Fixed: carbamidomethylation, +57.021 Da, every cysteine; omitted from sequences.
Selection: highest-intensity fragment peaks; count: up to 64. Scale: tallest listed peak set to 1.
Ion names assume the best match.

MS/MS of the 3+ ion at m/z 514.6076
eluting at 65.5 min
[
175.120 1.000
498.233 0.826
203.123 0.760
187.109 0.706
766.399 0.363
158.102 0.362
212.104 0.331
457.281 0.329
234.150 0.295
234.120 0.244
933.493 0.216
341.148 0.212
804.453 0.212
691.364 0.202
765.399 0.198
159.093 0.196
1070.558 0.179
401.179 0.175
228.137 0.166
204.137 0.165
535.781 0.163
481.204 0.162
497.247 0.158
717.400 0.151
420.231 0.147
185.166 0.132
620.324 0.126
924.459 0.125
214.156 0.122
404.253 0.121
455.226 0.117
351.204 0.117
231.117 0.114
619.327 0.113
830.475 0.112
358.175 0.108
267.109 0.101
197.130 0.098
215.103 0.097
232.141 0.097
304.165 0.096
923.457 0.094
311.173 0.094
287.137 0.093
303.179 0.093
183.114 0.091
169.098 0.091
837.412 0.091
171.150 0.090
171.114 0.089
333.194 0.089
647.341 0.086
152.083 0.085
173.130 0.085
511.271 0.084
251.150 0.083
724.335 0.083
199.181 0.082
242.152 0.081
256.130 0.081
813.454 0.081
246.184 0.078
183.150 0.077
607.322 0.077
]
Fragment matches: 203.123 [a(2)] | 231.117 [b(2)] | 404.253 [y(4)] | 535.781 [y(10)^2] | 691.364 [y(7)] | 804.453 [y(8)] | 933.493 [y(9)] | 1070.558 [y(10)]
Call: MVQIHELGTEGISK (90%)
PTMs: none | Chemical formula: C66H112N18O22S | Calculated monoisotopic mass: 1540.7919 Da | Precursor neutral mass: 1540.801 Da

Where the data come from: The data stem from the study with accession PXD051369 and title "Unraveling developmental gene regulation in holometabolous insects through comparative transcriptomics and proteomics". Derived from Bombyx mori. Recorded for this sample: material: whole animal; time: egg, freshly laid (white); stage: egg. The protease used was trypsin. Which instrument and fragmentation? Orbitrap Exploris 480 and HCD.